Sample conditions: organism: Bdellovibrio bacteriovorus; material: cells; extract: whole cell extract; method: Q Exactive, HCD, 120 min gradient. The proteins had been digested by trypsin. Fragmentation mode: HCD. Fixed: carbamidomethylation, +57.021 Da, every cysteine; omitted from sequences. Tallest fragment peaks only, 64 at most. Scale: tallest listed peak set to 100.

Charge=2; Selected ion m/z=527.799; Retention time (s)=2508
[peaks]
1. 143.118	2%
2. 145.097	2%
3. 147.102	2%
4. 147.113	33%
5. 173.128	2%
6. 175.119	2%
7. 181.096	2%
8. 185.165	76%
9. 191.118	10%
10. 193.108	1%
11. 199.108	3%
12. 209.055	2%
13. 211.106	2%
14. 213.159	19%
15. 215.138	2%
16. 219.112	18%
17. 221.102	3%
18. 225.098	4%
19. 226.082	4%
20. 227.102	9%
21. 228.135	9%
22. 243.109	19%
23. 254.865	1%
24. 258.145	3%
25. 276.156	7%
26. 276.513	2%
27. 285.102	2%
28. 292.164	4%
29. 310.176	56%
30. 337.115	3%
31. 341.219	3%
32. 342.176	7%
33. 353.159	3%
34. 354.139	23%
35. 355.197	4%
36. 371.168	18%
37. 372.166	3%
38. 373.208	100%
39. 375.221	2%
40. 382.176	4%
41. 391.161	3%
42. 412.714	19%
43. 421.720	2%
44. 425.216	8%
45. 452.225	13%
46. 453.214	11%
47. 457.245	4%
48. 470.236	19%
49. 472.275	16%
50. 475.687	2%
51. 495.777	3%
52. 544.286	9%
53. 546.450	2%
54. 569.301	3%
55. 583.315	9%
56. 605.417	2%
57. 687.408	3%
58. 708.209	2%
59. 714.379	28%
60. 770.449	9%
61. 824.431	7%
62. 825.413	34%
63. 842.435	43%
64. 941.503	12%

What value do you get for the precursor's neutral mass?
Subtract 1.00728 from the m/z and multiply the result by 2: 1053.583 Da.

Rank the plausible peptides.
IVQNQVPEK
How sure: very strong, 99%

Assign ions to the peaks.
y1 (147.113) | a2 (185.165) | int(PE-CO) (199.108) | b2 (213.159) | int(PE) (227.102) | int(VQ) (228.135) | int(QN) (243.109) | y2-H2O (258.145) | y2 (276.156) | b3 (341.219) | int(VQN) (342.176) | y3-H2O (355.197) | int(QNQ) (371.168) | y3 (373.208) | y7-H2O(2+) (412.714) | y7(2+) (421.720) | int(VQNQ) (470.236) | y4 (472.275) | b5 (583.315) | y6 (714.379) | y7-H2O (824.431) | y7-NH3 (825.413) | y7 (842.435) | y8 (941.503)